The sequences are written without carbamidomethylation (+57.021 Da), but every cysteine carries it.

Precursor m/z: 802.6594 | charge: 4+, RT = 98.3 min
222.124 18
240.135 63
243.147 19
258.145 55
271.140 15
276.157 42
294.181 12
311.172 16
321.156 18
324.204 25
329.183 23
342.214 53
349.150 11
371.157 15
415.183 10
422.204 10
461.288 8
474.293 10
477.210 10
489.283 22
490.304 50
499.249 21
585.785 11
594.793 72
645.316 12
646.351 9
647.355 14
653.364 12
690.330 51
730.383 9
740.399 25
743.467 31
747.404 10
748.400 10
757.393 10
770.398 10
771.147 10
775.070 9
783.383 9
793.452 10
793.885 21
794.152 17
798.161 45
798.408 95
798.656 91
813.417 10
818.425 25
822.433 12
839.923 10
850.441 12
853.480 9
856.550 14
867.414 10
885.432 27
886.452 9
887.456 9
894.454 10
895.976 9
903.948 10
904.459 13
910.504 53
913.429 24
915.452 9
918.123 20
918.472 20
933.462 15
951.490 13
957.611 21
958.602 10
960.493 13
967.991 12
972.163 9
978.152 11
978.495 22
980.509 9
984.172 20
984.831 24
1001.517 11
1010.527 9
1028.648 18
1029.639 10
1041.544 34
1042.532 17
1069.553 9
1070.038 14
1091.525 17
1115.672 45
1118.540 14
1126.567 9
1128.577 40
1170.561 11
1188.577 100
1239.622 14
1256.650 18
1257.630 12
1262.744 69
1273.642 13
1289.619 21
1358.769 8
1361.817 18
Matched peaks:
| m/z | ion |
|---|---|
| 276.157 | y_2 +EK |
| 690.330 | y_6 |
| 818.425 | y_7 +K |
| 933.462 | y_8 +D |
| 1091.525 | y_10 +GT |
| 1188.577 | y_11 +P |
| 594.793 | y_11(2+) |
| 1289.619 | y_12 +T |
| 645.316 | y_12(2+) |
| 903.948 | y_16(2+) |
| 967.991 | y_17(2+) +K |
| 1041.544 | y_18(2+) +F |
| 1070.038 | y_19(2+) +G |
| 775.070 | y_21(3+) +LA |
| 813.417 | y_22(3+) +D |
| 960.493 | y_26(3+) |
| 984.172 | y_27(3+) +A |
| 258.145 | b_2 +EK |
| 329.183 | b_3 +A |
| 770.398 | b_7 |
| 885.432 | b_8 +D |
| 1069.553 | b_10 +LA |
| 1126.567 | b_11 +G |
| 1273.642 | b_12 +F |
| 822.433 | b_15(2+) +KEL |
| 895.976 | b_16(2+) +F |
| 1010.527 | b_18(2+) +QT |
| 978.152 | b_27(3+) |
| 915.452 | y_8-H2O |
| 1170.561 | y_11-H2O |
| 585.785 | y_11-H2O(2+) |
| 240.135 | b_2-H2O |
| 311.172 | b_3-H2O |
| 867.414 | b_8-H2O |
| 980.509 | b_9-H2O |
| 757.393 | b_14-NH3(2+) |
| 887.456 | b_16-NH3(2+) |
| 951.490 | b_17-NH3(2+) |
| 1001.517 | b_18-H2O(2+) |
| 798.161 | prec-H2O(4+) |
| 798.408 | prec-NH3(4+) |
| 271.140 | internal AQA |
| 371.157 | internal PGTD |
| 415.183 | internal PTTD |
| 499.249 | internal PGTDK |
| 798.656 | prec-NH3(4+) M+1 |
| 978.495 | b_27(3+) M+1 |
Rank 1: EKAQALEDLAGFKELFQTPGTDKPTTDEK (0.99)
PTMs: none; Elemental formula: C141H223N35O50; Error: +3.2 ppm; Bonds covered: 17 of 28; Protein: Proliferation marker protein Ki-67 (MKI67, P46013); Protein positions: 2308-2336; Neutral mass: 3206.608 Da
Likely also present: GGKVFSATLGLVDIVK (2+), giving b_3 243.147, b_4 342.214, y_4 474.293, b_5 489.283, b_7 647.355, y_7 743.467, b_8 748.400, y_8 856.550, y_11 1115.672, y_12 1262.744, b_14 1358.769

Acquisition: The origin of the sample is Homo sapiens. Experimental condition: treatment: SP1 motif DNA; method: label-free; reduction/alkylation: TCEP and MMTS. The digesting enzyme was trypsin. Fragmented by HCD.